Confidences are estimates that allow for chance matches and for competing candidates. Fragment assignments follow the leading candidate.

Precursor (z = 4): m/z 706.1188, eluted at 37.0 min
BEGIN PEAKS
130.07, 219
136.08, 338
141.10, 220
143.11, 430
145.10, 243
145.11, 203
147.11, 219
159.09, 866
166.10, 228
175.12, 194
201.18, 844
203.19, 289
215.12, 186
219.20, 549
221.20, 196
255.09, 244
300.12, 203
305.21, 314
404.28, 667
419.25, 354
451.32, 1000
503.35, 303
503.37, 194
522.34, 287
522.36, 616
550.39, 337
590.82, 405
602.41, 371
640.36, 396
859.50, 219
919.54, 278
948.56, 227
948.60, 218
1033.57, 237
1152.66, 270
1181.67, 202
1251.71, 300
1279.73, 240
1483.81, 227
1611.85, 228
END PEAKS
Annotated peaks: 451.32 y1 +K[iTRAQ8plex] | 522.36 y2 +A | 404.28 b1 +[iTRAQ8plex]-V | 919.54 b5 | 1033.57 b6 +N | 590.82 b7++ +F | 1279.73 b8 +V | 640.36 b8++ | 1483.81 b10 +FG | 1611.85 b11 +Q | 159.09 immonium W
Possible peptides:
1) [iTRAQ8plex]-VFRPDNFVFGQSGAGN[Deamidated]N[Deamidated]WAK[iTRAQ8plex], unlikely
2) [iTRAQ8plex]-VFRPDNFVFGQSGAGN[Deamidated]NWAK[iTRAQ8plex] at M+1, unlikely
3) [iTRAQ8plex]-VFRPDNFVFGQSGAGNN[Deamidated]WAK[iTRAQ8plex] at M+1, unlikely
4) [iTRAQ8plex]-VFRPDNFVFGQ[Deamidated]SGAGN[Deamidated]NWAK[iTRAQ8plex], unlikely
Observed mass: 2820.446 Da

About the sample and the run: Taxon: Arachis hypogaea. The sample: run type: fraction series; material: shell; extract: high-pH reversed-phase peptide fraction; itraq channels: mixed treatment conditions. The proteins were cleaved with trypsin. The peptides were measured on TripleTOF 5600.